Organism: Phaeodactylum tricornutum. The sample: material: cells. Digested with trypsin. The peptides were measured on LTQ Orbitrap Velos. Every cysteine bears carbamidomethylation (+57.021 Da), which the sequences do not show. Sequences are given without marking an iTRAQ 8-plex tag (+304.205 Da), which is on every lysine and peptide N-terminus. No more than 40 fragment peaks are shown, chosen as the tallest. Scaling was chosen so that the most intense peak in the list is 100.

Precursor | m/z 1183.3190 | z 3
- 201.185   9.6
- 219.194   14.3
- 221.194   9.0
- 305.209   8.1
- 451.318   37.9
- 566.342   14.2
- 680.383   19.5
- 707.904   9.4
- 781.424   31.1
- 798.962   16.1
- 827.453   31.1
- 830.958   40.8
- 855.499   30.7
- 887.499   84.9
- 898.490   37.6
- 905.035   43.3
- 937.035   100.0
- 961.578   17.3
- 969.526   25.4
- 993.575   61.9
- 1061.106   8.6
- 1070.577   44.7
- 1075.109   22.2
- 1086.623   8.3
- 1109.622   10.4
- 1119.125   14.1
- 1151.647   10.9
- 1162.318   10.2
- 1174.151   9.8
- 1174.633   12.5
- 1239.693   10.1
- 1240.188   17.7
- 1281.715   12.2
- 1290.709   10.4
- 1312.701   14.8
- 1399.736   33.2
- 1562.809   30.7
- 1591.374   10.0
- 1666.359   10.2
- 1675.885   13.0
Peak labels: 451.318 -> y1 +K, 566.342 -> y2 +D, 680.383 -> y3 +N, 827.453 -> y4 +F, 898.490 -> y5 +A, 969.526 -> y6 +A, 1070.577 -> y7 +T, 1312.701 -> y9 +EI, 1399.736 -> y10 +S, 1562.809 -> y11 +Y, 1675.885 -> y12 +L, 707.904 -> b13(2+), 781.424 -> b14(2+) +M(+15.99), 830.958 -> b15(2+) +V, 887.499 -> b16(2+) +L, 937.035 -> b17(2+) +V, 993.575 -> b18(2+) +L, 1075.109 -> b19(2+) +Y, 1239.693 -> b22(2+) +SEI, 1109.622 -> b20-H2O(2+), 1174.151 -> b21-H2O(2+), 1174.633 -> b21-NH3(2+), 1240.188 -> b22(2+)+i
First choice: GAGANALRTVGAAM(+15.99)VLVLYSEITAAFNDK
Conf.: near certain, 99%
Mods: oxidation on M14
Matched intensity: 75%
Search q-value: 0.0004
From protein: ADP/ATP translocase (PTTT1_LOCUS19544, A0A8J9X2W8)
Residues: 275-303
Species: Phaeodactylum tricornutum
Measured neutral mass: 3546.935 Da